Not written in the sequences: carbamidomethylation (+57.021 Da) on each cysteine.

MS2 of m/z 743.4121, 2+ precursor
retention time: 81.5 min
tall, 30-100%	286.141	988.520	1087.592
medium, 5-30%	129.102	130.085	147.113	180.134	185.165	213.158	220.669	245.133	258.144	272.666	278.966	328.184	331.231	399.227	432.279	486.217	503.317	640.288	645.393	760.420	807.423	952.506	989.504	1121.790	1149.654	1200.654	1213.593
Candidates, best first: {"DGIIVDIDAAATAIK": "99%"}
PTMs: none; Share of listed intensity explained: 73%; Bond coverage: 9 of 14; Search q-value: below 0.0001; Protein's organism: Streptococcus pneumoniae; Observed mass: 1484.810 Da
Fragment assignments: 286.141 is b(3), 988.520 is y(10), 1087.592 is y(11), 258.144 is a(3), 185.165 is int IV-CO, 399.227 is b(4), 645.393 is y(7), 432.279 is y(4), 328.184 is int IVD, 760.420 is y(8), 503.317 is y(5), 130.085 is y(1)-NH3, 213.158 is int IV, 147.113 is y(1), 129.102 is y(1)-H2O, 331.231 is y(3)

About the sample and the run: Biological source: Streptococcus pneumoniae TIGR4. The sample: strain: TIGR4; material: purified 70S ribosome; extract: in-gel trypsin digest, three gel slices. The proteins were cleaved with trypsin. MS instrument: Q Exactive HF.